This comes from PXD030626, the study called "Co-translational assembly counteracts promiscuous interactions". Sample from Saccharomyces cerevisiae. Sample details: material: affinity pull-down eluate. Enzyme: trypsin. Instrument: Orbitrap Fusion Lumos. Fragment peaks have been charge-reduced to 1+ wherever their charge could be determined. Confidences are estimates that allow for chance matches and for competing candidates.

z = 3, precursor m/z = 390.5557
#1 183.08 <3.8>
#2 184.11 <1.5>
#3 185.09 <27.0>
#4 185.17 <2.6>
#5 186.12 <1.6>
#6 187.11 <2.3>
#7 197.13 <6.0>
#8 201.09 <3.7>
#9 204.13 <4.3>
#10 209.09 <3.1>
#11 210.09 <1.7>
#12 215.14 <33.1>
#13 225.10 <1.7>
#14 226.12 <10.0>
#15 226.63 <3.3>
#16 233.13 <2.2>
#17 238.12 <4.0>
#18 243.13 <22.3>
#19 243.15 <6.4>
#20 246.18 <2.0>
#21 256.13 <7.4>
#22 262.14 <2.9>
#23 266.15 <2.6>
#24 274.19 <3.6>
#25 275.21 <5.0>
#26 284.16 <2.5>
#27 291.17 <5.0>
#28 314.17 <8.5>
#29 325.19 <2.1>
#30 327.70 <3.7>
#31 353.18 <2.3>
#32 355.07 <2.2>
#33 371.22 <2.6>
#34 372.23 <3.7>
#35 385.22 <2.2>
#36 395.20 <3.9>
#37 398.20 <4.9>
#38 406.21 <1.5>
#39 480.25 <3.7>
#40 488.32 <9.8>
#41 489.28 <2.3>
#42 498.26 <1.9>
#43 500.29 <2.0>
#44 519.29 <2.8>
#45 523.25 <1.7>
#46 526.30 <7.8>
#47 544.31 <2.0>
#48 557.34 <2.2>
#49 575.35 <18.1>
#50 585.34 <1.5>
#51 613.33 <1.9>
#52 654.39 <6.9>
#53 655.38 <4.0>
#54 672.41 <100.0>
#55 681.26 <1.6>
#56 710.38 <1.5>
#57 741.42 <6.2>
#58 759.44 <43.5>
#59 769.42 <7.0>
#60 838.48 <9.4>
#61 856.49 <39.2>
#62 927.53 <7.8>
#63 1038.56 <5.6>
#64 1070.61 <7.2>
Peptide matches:
1. IEAPSPSVNKK | 99%
Modified residues: none; Molecular formula: C51H88N14O17; Bond coverage: 7 of 10; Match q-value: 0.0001; Species: Saccharomyces cerevisiae; Order not shown by the fragments: I1-E2, V8-N9
Fragment ions:
#1 183.08 <3.8> int(EA-18)
#2 184.11 <1.5> ?
#3 185.09 <27.0> int(PS)
#4 185.17 <2.6> ?
#5 186.12 <1.6> ?
#6 187.11 <2.3> int(SV)
#7 197.13 <6.0> ?
#8 201.09 <3.7> int(EA)
#9 204.13 <4.3> ?
#10 209.09 <3.1> ?
#11 210.09 <1.7> ?
#12 215.14 <33.1> a2
#13 225.10 <1.7> ?
#14 226.12 <10.0> ?
#15 226.63 <3.3> ?
#16 233.13 <2.2> ?
#17 238.12 <4.0> int(APS-18)
#18 243.13 <22.3> b2
#19 243.15 <6.4> int(NK)
#20 246.18 <2.0> ?
#21 256.13 <7.4> int(APS)
#22 262.14 <2.9> ?
#23 266.15 <2.6> int(PSV-18)
#24 274.19 <3.6> ?
#25 275.21 <5.0> y2
#26 284.16 <2.5> int(PSV)
#27 291.17 <5.0> ?
#28 314.17 <8.5> b3
#29 325.19 <2.1> ?
#30 327.70 <3.7> y6-18^2
#31 353.18 <2.3> int(APSP)
#32 355.07 <2.2> ?
#33 371.22 <2.6> y7-18^2
#34 372.23 <3.7> y3-17
#35 385.22 <2.2> ?
#36 395.20 <3.9> ?
#37 398.20 <4.9> int(PSVN)
#38 406.21 <1.5> ?
#39 480.25 <3.7> b5-18
#40 488.32 <9.8> y4
#41 489.28 <2.3> ?
#42 498.26 <1.9> b5
#43 500.29 <2.0> ?
#44 519.29 <2.8> ?
#45 523.25 <1.7> ?
#46 526.30 <7.8> int(PSVNK)
#47 544.31 <2.0> ?
#48 557.34 <2.2> y5-18
#49 575.35 <18.1> y5
#50 585.34 <1.5> p^2
#51 613.33 <1.9> ?
#52 654.39 <6.9> y6-18
#53 655.38 <4.0> y6-17
#54 672.41 <100.0> y6
#55 681.26 <1.6> ?
#56 710.38 <1.5> ?
#57 741.42 <6.2> ?
#58 759.44 <43.5> y7
#59 769.42 <7.0> ?
#60 838.48 <9.4> y8-18
#61 856.49 <39.2> y8
#62 927.53 <7.8> y9
#63 1038.56 <5.6> y10-18
#64 1070.61 <7.2> ?